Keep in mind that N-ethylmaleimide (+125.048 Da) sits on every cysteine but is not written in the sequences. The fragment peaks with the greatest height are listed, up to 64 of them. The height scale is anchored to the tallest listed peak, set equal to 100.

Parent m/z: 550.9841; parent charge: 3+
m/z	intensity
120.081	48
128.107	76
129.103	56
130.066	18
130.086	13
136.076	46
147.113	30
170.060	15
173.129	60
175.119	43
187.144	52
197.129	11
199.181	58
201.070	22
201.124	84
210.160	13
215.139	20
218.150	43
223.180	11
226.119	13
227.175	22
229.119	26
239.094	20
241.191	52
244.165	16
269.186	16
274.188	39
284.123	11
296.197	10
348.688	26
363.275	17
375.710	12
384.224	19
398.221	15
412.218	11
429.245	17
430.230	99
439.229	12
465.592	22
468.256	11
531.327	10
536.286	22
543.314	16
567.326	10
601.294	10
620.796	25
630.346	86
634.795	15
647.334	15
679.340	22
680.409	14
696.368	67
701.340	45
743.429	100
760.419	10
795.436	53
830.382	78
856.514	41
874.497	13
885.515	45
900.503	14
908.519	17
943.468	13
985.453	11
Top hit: DIKPQNVLISLPDAK (almost certain)
Modified residues: none
Monoisotopic mass: 1649.9352 Da
Explained intensity: 43%
Bond coverage: 9 of 14
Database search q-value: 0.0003
Protein match: non-specific serine/threonine protein kinase (Ire1, A8JR46)
Observed mass: 1649.930 Da
Fragment assignments: 129.103 y(1)-H2O, 130.086 y(1)-NH3, 147.113 y(1), 201.124 a(2), 218.150 y(2), 229.119 b(2), 284.123 int. PDA, 348.688 b(6)²⁺, 398.221 b(7)²⁺, 412.218 y(4)-H2O, 430.230 y(4), 439.229 int. PQNV, 468.256 int. KPQN, 543.314 y(5), 630.346 y(6), 679.340 b(6)-NH3, 696.368 b(6), 743.429 y(7), 795.436 b(7), 856.514 y(8), 908.519 b(8)

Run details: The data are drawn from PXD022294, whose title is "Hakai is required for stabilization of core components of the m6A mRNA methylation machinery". The sample was obtained from Drosophila melanogaster. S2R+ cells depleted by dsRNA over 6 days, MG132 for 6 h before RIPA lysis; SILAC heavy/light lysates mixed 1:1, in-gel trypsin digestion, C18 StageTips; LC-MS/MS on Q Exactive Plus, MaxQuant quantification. Sample conditions: strain: S2R+; material: cells; genotype: control knockdown (lacZ dsRNA). The digestion used trypsin. Fragment spectra were generated by HCD and measured on Q Exactive Plus.